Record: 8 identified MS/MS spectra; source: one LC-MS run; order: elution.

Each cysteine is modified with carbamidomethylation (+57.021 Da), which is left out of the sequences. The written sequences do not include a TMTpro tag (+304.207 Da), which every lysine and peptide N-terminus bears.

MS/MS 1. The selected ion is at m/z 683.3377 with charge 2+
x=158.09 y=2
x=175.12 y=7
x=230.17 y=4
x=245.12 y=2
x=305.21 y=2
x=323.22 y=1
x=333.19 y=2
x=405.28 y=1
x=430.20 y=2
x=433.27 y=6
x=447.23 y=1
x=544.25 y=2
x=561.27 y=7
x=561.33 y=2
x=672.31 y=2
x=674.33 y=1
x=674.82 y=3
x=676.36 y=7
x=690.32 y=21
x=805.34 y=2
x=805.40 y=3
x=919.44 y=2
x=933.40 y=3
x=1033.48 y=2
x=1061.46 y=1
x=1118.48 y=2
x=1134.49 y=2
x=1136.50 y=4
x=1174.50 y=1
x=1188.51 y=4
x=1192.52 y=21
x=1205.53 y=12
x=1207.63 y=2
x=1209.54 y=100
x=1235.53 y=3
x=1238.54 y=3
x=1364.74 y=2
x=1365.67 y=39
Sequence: QQDENNASR
Posterior probability: 99%
Labelled peaks: [(158.09, "y1-NH3"), (175.12, "y1"), (245.12, "y2-NH3"), (305.21, "tag ion"), (333.19, "y3"), (405.28, "a1"), (430.20, "y4-NH3"), (433.27, "b1"), (447.23, "y4"), (544.25, "y5-NH3"), (561.27, "y5"), (561.33, "b2"), (672.31, "y6-H2O"), (674.33, "parent-H2O²⁺"), (674.82, "parent-NH3²⁺"), (676.36, "b3"), (690.32, "y6"), (805.34, "y7"), (805.40, "b4"), (919.44, "b5"), (933.40, "y8"), (1033.48, "b6"), (1365.67, "parent")]

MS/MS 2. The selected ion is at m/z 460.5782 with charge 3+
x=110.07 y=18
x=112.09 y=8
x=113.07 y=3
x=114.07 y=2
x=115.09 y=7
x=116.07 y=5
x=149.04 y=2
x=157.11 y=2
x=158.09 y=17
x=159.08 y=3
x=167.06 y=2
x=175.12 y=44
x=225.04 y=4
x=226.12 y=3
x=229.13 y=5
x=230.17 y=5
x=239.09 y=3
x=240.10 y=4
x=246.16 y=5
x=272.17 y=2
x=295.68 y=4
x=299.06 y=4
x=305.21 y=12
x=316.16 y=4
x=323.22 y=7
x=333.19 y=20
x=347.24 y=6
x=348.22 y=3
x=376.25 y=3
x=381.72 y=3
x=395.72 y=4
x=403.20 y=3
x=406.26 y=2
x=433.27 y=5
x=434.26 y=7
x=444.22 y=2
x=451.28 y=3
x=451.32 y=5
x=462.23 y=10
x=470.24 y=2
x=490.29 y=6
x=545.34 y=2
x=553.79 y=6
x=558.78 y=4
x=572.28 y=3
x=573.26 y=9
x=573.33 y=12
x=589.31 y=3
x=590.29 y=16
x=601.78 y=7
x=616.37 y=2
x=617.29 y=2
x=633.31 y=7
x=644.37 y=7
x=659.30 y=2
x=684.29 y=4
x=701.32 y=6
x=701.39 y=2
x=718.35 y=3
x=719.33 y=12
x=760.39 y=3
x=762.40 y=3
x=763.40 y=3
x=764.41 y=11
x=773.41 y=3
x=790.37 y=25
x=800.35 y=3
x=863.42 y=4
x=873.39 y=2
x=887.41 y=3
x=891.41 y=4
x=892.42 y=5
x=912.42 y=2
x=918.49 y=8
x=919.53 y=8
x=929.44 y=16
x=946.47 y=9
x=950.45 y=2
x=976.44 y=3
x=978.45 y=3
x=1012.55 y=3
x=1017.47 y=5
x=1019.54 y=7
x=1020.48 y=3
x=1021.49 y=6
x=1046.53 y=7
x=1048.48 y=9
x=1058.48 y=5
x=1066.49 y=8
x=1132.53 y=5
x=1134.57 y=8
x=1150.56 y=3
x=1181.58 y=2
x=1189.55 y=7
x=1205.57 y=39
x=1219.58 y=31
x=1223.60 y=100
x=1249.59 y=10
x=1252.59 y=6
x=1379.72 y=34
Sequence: ERAEQESAR
Posterior probability: 99%
Labelled peaks: [(112.09, "imm(R-NH3)"), (157.11, "y1-H2O"), (158.09, "y1-NH3"), (175.12, "y1"), (229.13, "y2-NH3"), (246.16, "y2"), (295.68, "b2²⁺"), (305.21, "tag ion"), (316.16, "y3-NH3"), (333.19, "y3"), (395.72, "b4²⁺"), (406.26, "a1"), (434.26, "b1"), (444.22, "y4-H2O"), (462.23, "y4"), (558.78, "b7-H2O²⁺"), (572.28, "y5-H2O"), (573.26, "y5-NH3"), (573.33, "b2-NH3"), (590.29, "y5"), (644.37, "b3-NH3"), (701.32, "y6-H2O"), (719.33, "y6"), (773.41, "b4-NH3"), (790.37, "y7"), (918.49, "b5"), (929.44, "y8-NH3"), (946.47, "y8"), (1134.57, "b7"), (1379.72, "parent")]

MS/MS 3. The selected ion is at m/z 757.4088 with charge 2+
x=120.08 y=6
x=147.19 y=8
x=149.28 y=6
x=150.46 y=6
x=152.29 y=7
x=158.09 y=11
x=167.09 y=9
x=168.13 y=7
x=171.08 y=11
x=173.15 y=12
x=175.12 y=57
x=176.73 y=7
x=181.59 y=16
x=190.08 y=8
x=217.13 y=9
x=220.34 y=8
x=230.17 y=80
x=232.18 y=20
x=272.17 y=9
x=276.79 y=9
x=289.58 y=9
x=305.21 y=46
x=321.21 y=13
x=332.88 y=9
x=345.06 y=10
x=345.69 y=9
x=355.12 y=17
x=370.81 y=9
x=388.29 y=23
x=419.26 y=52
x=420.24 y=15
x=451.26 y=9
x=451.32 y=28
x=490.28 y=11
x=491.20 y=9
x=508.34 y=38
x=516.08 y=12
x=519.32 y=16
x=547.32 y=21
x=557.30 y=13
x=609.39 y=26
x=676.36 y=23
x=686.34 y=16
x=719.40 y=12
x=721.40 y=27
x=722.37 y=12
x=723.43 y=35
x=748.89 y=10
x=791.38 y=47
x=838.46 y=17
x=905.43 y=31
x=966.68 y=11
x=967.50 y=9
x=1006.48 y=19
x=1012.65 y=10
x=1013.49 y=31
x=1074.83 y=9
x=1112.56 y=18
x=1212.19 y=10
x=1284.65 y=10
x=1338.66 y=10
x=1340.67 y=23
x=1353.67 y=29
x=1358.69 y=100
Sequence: NQEDNTGK
Posterior probability: 99%
Labelled peaks: [(305.21, "tag ion"), (419.26, "b1"), (451.32, "y1"), (508.34, "y2"), (519.32, "a2"), (547.32, "b2"), (609.39, "y3"), (676.36, "b3"), (723.43, "y4"), (748.89, "parent-NH3²⁺"), (791.38, "b4"), (838.46, "y5"), (905.43, "b5"), (967.50, "y6"), (1006.48, "b6")]

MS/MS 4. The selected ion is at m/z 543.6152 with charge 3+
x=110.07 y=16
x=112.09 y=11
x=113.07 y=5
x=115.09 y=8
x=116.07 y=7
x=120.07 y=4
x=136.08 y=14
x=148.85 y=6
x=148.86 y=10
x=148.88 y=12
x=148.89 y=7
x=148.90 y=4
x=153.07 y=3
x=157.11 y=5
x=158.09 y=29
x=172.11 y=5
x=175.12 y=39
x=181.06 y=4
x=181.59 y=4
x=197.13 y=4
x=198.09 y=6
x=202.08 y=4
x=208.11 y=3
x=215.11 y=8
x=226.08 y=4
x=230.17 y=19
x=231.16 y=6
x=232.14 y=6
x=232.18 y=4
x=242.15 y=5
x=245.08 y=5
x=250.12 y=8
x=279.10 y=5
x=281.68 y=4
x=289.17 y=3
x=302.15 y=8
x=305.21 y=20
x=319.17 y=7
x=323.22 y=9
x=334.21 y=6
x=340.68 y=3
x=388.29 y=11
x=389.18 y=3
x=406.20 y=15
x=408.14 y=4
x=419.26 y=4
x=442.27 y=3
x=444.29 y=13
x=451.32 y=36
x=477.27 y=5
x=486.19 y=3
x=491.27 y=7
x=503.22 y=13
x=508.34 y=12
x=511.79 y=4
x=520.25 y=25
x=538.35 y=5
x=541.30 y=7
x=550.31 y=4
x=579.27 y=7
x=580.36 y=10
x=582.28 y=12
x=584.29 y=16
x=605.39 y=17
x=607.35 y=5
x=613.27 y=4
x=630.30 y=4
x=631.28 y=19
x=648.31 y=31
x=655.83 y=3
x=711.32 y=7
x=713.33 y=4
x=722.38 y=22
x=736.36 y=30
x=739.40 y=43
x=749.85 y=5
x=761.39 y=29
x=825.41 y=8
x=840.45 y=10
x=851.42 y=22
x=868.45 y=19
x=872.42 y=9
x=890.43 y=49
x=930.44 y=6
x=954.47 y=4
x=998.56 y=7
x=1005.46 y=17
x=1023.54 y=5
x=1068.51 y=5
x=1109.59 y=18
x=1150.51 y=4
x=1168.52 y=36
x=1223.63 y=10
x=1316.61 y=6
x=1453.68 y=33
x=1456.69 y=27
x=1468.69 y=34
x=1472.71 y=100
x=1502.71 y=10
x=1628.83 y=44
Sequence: RYDELQNSSGR
Posterior probability: 99%
Labelled peaks: [(112.09, "imm(R-NH3)"), (136.08, "imm(Y)"), (157.11, "y1-H2O"), (158.09, "y1-NH3"), (175.12, "y1"), (202.08, "internal NS"), (215.11, "y2-NH3"), (231.16, "b1²⁺"), (232.14, "y2"), (242.15, "internal LQ"), (245.08, "internal DE"), (279.10, "internal YD"), (302.15, "y3-NH3"), (305.21, "tag ion"), (319.17, "y3"), (389.18, "y4-NH3"), (406.20, "y4"), (408.14, "internal YDE"), (491.27, "b5²⁺"), (503.22, "y5-NH3"), (520.25, "y5"), (607.35, "b2-NH3"), (630.30, "y6-H2O"), (631.28, "y6-NH3"), (648.31, "y6"), (655.83, "b8²⁺"), (722.38, "b3-NH3"), (739.40, "b3"), (761.39, "y7"), (840.45, "a4"), (851.42, "b4-NH3"), (868.45, "b4"), (872.42, "y8-H2O"), (890.43, "y8"), (1005.46, "y9"), (1109.59, "b6"), (1150.51, "y10-H2O"), (1168.52, "y10"), (1223.63, "b7"), (1628.83, "parent")]

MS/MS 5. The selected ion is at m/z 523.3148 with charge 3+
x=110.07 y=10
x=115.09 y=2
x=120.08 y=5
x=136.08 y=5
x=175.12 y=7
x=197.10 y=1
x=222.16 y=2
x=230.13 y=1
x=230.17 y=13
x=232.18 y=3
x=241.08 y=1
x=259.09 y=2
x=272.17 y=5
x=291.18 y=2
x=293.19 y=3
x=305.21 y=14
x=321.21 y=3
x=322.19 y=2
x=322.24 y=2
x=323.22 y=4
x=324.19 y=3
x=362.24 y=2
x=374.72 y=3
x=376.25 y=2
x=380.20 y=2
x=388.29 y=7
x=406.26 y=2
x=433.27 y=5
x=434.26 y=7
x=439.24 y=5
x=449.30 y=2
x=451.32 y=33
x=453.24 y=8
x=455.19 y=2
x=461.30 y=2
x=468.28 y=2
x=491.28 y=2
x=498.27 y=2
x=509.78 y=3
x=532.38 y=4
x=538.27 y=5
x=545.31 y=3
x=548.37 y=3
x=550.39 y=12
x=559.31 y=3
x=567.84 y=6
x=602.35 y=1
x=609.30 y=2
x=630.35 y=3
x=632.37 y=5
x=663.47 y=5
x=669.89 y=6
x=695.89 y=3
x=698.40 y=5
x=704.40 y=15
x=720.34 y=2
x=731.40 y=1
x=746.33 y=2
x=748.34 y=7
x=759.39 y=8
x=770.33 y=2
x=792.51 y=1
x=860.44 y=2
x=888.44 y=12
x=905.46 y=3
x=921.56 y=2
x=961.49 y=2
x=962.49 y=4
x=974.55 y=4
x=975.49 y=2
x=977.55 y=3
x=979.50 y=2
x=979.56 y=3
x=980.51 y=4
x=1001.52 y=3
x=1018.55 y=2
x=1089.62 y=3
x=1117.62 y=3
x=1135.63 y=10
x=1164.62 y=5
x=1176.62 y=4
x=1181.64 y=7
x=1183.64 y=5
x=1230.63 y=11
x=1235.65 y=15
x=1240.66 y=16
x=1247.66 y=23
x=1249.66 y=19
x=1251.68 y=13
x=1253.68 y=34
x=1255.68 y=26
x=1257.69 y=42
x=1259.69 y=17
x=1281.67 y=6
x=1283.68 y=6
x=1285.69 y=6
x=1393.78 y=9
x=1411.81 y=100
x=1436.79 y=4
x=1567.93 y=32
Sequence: EGREEIVK
Posterior probability: 99%
Labelled peaks: [(305.21, "tag ion"), (324.19, "b3²⁺"), (380.20, "b4-NH3²⁺"), (406.26, "a1"), (434.26, "b1"), (451.32, "y1"), (453.24, "b5²⁺"), (491.28, "b2"), (509.78, "b6²⁺"), (532.38, "y2-H2O"), (550.39, "y2"), (559.31, "b7²⁺"), (567.84, "y7²⁺"), (630.35, "b3-NH3"), (663.47, "y3"), (759.39, "b4-NH3"), (792.51, "y4"), (888.44, "b5-NH3"), (905.46, "b5"), (921.56, "y5"), (1001.52, "b6-NH3"), (1018.55, "b6"), (1089.62, "a7"), (1117.62, "b7"), (1567.93, "parent")]

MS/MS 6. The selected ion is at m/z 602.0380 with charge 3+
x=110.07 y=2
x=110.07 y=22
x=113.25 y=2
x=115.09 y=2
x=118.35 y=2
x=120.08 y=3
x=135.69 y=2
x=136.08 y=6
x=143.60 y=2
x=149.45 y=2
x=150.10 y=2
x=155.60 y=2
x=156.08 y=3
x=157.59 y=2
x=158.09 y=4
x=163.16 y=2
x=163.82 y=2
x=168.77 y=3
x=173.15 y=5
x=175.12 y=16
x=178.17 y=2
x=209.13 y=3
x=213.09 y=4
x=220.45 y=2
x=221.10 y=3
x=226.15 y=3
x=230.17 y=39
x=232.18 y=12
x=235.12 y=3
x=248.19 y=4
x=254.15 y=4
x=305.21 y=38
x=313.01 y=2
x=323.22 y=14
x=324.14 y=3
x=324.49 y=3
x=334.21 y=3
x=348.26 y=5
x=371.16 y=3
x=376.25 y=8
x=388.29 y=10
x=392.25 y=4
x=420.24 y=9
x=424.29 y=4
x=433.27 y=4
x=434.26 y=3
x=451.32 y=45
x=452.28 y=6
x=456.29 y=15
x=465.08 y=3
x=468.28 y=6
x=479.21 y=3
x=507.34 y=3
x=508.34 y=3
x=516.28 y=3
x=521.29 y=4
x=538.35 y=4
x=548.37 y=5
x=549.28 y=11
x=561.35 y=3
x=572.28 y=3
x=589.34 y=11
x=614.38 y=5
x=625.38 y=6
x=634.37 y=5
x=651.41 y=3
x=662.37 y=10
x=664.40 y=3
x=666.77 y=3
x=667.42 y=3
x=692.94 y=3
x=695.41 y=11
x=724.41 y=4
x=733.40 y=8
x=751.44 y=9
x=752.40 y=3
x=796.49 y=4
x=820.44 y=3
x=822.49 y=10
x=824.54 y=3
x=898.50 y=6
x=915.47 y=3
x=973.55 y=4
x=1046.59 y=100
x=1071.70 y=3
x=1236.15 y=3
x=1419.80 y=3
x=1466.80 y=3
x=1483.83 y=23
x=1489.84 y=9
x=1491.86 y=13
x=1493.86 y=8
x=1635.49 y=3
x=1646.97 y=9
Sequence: DELASTKK
Posterior probability: 95%
Labelled peaks: [(305.21, "tag ion"), (392.25, "a1"), (420.24, "b1"), (451.32, "y1"), (521.29, "a2"), (549.28, "b2"), (634.37, "a3"), (662.37, "b3"), (692.94, "y7²⁺"), (733.40, "b4"), (820.44, "b5"), (1071.70, "y4")]

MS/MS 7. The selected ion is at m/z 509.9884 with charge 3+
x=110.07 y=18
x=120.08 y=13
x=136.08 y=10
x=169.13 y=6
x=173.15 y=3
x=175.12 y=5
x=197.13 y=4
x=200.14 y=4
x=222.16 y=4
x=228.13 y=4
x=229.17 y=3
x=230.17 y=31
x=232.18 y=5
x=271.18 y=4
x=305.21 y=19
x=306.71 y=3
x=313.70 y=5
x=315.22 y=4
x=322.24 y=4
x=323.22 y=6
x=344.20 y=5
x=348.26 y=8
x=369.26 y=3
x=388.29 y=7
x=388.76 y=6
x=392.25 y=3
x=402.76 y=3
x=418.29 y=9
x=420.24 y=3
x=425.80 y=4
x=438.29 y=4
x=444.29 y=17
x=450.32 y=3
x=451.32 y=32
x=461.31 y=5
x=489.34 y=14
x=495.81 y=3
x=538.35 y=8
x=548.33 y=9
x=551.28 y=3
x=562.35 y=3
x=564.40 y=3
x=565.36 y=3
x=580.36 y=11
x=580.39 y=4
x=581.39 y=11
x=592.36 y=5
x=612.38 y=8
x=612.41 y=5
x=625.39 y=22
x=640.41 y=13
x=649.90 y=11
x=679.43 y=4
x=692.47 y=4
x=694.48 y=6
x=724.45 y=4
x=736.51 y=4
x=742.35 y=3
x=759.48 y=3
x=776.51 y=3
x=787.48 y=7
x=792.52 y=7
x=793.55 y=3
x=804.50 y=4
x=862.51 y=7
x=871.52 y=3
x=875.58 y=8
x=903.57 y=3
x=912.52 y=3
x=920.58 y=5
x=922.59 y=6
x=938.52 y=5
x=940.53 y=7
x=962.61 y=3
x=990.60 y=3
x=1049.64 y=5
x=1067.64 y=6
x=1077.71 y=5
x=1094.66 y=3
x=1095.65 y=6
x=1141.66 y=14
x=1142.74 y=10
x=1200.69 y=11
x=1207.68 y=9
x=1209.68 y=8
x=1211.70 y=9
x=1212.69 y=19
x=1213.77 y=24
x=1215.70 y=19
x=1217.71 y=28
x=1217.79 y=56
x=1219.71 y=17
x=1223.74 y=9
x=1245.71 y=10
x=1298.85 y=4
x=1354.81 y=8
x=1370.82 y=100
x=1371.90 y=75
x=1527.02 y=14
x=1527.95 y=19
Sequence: RPVFVSSK
Posterior probability: 90%
Labelled peaks: [(120.08, "imm(F)"), (271.18, "b2-NH3²⁺"), (305.21, "tag ion"), (402.76, "b4²⁺"), (451.32, "y1"), (461.31, "b1"), (495.81, "b6²⁺"), (538.35, "y2"), (625.39, "y3"), (640.41, "b3-NH3"), (724.45, "y4"), (776.51, "a4"), (787.48, "b4-NH3"), (804.50, "b4"), (871.52, "y5"), (875.58, "a5"), (903.57, "b5"), (962.61, "a6"), (990.60, "b6"), (1049.64, "y7-H2O"), (1067.64, "y7"), (1527.95, "parent")]

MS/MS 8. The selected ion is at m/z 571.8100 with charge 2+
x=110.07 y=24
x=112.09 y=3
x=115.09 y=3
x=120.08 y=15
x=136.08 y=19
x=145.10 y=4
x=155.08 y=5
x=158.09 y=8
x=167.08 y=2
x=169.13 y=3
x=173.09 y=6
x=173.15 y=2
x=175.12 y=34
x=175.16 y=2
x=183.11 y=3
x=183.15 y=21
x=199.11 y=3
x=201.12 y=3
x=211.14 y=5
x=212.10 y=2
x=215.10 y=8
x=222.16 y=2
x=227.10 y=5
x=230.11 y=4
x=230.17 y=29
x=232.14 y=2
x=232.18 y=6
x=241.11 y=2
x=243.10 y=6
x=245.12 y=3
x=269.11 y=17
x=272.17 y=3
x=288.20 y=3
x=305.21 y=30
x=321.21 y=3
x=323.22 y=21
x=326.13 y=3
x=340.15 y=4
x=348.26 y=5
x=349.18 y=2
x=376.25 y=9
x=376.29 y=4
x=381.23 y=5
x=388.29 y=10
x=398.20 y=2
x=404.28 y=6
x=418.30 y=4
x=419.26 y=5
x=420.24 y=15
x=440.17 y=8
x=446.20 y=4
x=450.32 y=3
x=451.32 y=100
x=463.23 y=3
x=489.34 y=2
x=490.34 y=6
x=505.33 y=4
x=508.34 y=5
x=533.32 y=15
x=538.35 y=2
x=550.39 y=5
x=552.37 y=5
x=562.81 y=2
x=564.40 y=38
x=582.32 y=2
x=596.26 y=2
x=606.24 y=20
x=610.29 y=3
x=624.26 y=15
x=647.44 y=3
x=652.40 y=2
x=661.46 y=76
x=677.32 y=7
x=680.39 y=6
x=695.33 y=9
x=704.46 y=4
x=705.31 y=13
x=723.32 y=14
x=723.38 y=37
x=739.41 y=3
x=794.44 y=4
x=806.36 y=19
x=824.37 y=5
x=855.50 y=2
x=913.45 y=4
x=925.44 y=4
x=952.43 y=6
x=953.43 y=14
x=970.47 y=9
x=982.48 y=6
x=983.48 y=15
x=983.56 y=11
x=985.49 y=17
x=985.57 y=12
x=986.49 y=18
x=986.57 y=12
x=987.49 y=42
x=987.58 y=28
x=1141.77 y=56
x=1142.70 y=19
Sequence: DLFNSSR
Posterior probability: 90%
Labelled peaks: [(112.09, "imm(R-NH3)"), (120.08, "imm(F)"), (158.09, "y1-NH3"), (175.12, "y1"), (245.12, "y2-NH3"), (305.21, "tag ion"), (349.18, "y3"), (420.24, "b1"), (446.20, "y4-NH3"), (463.23, "y4"), (505.33, "a2"), (533.32, "b2"), (562.81, "parent-H2O²⁺"), (610.29, "y5"), (652.40, "a3"), (680.39, "b3"), (723.38, "y6"), (794.44, "b4")]

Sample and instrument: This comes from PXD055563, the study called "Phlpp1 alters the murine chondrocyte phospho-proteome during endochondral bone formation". The biological material was derived from Mus musculus. The sample: material: chondrocytes; extract: total protein (unenriched); fraction: 06. The digestion used trypsin. Analysis was carried out on Orbitrap Fusion Lumos.